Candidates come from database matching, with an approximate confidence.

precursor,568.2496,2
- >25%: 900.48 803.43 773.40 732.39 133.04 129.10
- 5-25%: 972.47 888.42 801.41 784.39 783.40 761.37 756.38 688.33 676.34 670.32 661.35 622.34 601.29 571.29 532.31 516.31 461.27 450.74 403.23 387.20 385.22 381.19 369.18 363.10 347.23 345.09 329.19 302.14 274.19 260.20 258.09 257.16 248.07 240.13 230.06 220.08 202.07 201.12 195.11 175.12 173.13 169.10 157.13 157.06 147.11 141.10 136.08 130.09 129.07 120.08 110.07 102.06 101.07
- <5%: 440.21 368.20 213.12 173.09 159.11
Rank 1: C(+57.02)SDPC(+57.02)IEVR (near certain, 99%)
Mods: carbamidomethylation on C1 and carbamidomethylation on C5
Calculated monoisotopic mass: 1134.4798 Da
Error: +4.3 ppm
Share of listed intensity explained: 36%
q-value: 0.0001
Stretches of unproven order: C1-S2
Matched peaks:
175.12 → y1
274.19 → y2
403.23 → y3
516.31 → y4
676.34 → y5
773.40 → y6
387.20 → y6 2+
888.42 → y7
248.07 → b2
363.10 → b3
257.16 → y2-NH3
385.22 → y3-H2O
756.38 → y6-NH3
230.06 → b2-H2O
345.09 → b3-H2O
133.04 → a1
220.08 → a2
102.06 → E immonium

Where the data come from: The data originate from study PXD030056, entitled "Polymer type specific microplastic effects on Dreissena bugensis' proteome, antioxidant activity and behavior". The sample under study is from Dreissena rostriformis bugensis. Quagga mussels (Dreissena bugensis) were exposed for nine days to microplastic particles of polyamide, polyethylene terephthalate, polystyrene or polylactic acid, or to ground mussel shell as a natural particle control. Behaviour, antioxidant enzyme activity and the digestive gland proteome were compared between exposure groups. Conditions of this sample: material: digestive gland. The proteins underwent trypsin digestion. Measured on Q Exactive HF-X.